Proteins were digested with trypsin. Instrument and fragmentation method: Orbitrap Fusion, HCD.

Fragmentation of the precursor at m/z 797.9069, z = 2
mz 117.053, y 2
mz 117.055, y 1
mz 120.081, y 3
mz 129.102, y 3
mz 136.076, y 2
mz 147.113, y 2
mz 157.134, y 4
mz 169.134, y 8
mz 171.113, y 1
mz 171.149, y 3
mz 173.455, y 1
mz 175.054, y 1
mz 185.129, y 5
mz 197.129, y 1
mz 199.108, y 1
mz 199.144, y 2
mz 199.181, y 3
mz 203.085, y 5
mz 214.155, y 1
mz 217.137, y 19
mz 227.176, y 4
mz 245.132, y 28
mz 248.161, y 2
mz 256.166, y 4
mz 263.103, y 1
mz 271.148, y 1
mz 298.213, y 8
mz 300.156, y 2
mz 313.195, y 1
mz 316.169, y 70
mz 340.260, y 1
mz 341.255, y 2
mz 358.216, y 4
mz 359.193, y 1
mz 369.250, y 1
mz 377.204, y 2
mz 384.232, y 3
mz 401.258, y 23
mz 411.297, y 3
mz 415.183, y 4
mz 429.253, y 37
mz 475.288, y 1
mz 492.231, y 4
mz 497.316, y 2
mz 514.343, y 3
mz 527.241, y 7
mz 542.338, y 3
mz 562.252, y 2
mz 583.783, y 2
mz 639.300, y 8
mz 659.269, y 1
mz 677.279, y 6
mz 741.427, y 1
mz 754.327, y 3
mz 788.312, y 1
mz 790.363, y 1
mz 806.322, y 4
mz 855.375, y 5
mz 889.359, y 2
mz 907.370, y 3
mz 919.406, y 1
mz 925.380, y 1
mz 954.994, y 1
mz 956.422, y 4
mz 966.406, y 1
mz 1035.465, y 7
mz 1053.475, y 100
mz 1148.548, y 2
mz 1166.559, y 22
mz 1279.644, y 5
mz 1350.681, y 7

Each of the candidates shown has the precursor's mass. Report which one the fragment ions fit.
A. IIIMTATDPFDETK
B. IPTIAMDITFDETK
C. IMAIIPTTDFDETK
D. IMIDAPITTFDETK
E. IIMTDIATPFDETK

C = IMAIIPTTDFDETK. Series b and y, matched ions: 7 for A, 5 for B, 18 for C, 8 for D and 7 for E.

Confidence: confident, 99%
Interpreted peaks: [(1053.475, "y9"), (316.169, "b3"), (429.253, "b4"), (245.132, "b2"), (401.258, "a4"), (1166.559, "y10"), (217.137, "a2"), (639.300, "y5"), (298.213, "internal-AII"), (1350.681, "y12"), (527.241, "y9^2"), (1035.465, "y9-18"), (677.279, "internal-PTTDFD"), (185.129, "internal-AI"), (1279.644, "y11"), (203.085, "internal-MA"), (855.375, "y7"), (157.134, "internal-AI-28"), (956.422, "y8"), (227.176, "internal-II"), (415.183, "internal-PTTD"), (492.231, "y4"), (120.081, "imm(F)"), (754.327, "y6"), (129.102, "y1-18"), (514.343, "a5"), (199.181, "internal-II-28"), (542.338, "b5"), (248.161, "y2"), (562.252, "internal-PTTDF"), (300.156, "internal-PTT"), (147.113, "y1"), (377.204, "y3"), (1148.548, "y10-18"), (583.783, "y10^2"), (171.113, "internal-PT-28"), (263.103, "internal-DF"), (199.108, "internal-PT"), (359.193, "y3-18")]